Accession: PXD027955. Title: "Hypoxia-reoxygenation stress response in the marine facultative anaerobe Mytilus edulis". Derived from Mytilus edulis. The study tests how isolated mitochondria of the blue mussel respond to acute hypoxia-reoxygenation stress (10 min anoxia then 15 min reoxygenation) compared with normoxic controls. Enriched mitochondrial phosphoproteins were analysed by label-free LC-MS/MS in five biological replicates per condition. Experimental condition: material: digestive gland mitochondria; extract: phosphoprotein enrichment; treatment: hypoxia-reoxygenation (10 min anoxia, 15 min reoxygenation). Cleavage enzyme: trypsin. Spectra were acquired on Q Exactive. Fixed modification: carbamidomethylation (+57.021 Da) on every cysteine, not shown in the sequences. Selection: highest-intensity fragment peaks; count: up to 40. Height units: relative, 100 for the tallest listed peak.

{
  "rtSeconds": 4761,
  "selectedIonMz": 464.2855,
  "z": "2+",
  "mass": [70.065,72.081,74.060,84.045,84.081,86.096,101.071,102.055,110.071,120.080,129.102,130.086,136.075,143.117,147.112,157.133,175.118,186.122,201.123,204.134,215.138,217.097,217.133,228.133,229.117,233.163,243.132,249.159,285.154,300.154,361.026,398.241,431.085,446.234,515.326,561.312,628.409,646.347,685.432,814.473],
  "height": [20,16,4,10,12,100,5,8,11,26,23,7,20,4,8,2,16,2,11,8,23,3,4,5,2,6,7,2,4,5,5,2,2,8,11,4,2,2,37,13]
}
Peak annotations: 175.12 [y1 +R], 515.33 [y4 +NLI], 628.41 [y5 +I], 685.43 [y6 +G], 814.47 [y7 +E], 243.13 [b2 +LE], 300.15 [b3 +G], 215.14 [a2], 228.13 [IN internal], 285.15 [GIN internal], 84.05 [E-H2O immonium], 86.10 [L/I immonium], 102.06 [E immonium]
Proposed peptide: LEGINLIR (confidence 0.98)
Elemental formula: C41H74N12O12; Monoisotopic mass: 926.5549 Da; Mass error: +1.6 ppm; Intensity explained: 52%; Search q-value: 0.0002; Precursor neutral mass: 926.556 Da; Residues whose order the peaks leave open: N5-I7